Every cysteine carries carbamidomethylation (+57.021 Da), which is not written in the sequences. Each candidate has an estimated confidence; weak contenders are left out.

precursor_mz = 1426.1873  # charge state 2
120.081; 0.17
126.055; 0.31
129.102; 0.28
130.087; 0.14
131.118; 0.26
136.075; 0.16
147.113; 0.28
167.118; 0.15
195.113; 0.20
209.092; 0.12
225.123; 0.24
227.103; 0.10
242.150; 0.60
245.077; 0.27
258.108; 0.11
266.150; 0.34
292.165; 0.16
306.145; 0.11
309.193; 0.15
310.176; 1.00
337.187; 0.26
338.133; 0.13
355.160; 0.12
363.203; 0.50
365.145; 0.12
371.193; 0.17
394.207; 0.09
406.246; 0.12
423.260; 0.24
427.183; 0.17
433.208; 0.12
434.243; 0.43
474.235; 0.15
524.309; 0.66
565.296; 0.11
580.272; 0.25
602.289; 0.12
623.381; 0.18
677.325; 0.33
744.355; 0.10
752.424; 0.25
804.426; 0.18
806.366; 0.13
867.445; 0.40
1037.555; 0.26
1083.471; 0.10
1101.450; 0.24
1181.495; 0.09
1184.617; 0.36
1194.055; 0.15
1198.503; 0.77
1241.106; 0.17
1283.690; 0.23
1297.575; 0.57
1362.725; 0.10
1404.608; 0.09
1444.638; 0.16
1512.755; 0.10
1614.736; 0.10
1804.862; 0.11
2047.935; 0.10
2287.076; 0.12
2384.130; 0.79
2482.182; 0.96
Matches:
1) LQEPPPAAGADEYNDVFGIDEVTIYK, 99%
Modified residues: none | Chemical formula: C129H191N29O44 | Theoretical neutral mass: 2850.3600 Da | Mass error: +0.0 ppm | Share of listed intensity explained: 64% | Bond coverage: 17 of 25 | Precursor neutral mass: 2850.360 Da
Fragment assignments: [(120.081, "Imm-F"), (129.102, "y1-H2O"), (130.087, "y1-NH3"), (136.075, "Imm-Y"), (147.113, "y1"), (167.118, "internal-PP-CO"), (195.113, "internal-PP"), (209.092, "internal-EP-H2O"), (225.123, "b2-NH3"), (227.103, "internal-EP"), (242.150, "b2"), (245.077, "internal-DE"), (258.108, "internal-QE"), (266.150, "internal-PPA"), (292.165, "y2-H2O"), (310.176, "y2"), (337.187, "internal-PPAA"), (355.160, "internal-QEP"), (363.203, "internal-PPPA"), (371.193, "b3"), (394.207, "internal-PPAAG"), (423.260, "y3"), (433.208, "internal-FGID"), (434.243, "internal-PPPAA"), (524.309, "y4"), (565.296, "b5"), (623.381, "y5"), (752.424, "y6"), (804.426, "b8"), (867.445, "y7"), (1037.555, "y9"), (1184.617, "y10"), (1241.106, "y23 2+"), (1283.690, "y11"), (1512.755, "y13"), (1804.862, "y15"), (2047.935, "y18"), (2287.076, "y21"), (2384.130, "y22")]

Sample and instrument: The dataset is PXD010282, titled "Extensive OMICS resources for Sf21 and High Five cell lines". Species listed for the study: Spodoptera frugiperda and Trichoplusia ni. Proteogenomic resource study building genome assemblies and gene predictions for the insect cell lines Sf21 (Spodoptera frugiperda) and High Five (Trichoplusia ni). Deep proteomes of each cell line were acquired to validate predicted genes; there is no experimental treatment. Recorded for this sample: strain: Sf21; material: cells; extract: tryptic peptides, high pH reversed-phase prefractionated; method: MaxQuant Andromeda peak list, HCD FTMS. Proteolytic enzyme: trypsin. Fragment peaks have been charge-reduced to 1+ wherever their charge could be determined.